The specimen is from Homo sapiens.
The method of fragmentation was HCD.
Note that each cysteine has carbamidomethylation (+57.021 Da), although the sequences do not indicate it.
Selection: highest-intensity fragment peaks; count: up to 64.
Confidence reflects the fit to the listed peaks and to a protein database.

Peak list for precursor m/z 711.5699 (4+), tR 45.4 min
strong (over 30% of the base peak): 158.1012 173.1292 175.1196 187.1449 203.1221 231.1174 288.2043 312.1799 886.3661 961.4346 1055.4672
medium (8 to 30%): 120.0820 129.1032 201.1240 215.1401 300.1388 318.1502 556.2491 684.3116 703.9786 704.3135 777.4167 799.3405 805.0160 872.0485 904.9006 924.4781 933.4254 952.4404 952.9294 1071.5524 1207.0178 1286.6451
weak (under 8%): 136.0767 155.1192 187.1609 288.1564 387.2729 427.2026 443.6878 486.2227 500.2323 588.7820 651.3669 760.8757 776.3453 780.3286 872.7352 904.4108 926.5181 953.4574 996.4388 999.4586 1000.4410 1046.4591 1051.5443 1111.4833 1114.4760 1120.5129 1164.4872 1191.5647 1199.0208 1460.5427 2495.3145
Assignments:
120.0820: immonium F
173.1292: SI-CO internal
175.1196: y1
201.1240: SI internal
203.1221: a2
231.1174: b2
288.1564: SIS internal
300.1388: b3-H2O
312.1799: y2
318.1502: b3
427.2026: y3
443.6878: y7^2
500.2323: y8^2
556.2491: y4
651.3669: PFGHLV internal
684.3116: y5
703.9786: y18^3
704.3135: y18^3+i
799.3405: y6
805.0160: y21^3
886.3661: y7
904.9006: y15^2
999.4586: y8
1046.4591: y18-H2O^2
1055.4672: y18^2
1111.4833: y19-NH3^2
1114.4760: y9
1207.0178: y21^2
Sequence: MVSISSEPFGHLVDDDDISDQEDHR
ID confidence: 0.99
Formula: C118H179N33O47S
Matched intensity: 54%
Protein match: EARP and GARP complex-interacting protein 1 (EIPR1, Q53HC9)
Species: Homo sapiens
Measured neutral mass: 2842.250 Da
Order taken from the database: M1-V2, S5-E7, P8-G10, H11-D16